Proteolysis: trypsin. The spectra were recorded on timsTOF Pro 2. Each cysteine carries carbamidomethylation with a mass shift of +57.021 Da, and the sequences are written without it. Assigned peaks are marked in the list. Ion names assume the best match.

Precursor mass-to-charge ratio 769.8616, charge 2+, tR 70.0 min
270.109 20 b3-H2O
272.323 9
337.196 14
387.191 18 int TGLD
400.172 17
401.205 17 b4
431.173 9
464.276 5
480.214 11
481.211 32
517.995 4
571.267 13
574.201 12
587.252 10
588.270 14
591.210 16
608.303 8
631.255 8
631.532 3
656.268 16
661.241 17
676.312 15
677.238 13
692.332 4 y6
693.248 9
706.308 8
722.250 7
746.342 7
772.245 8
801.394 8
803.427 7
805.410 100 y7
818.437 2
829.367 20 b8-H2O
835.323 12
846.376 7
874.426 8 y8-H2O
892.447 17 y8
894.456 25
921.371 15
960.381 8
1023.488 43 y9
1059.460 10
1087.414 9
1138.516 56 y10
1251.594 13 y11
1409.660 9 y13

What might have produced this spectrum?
{"(+42.01)-STGLDMSLDDMIAK": "99%"}

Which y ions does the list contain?
y6, y7, y8, y9, y10, y11 and y13.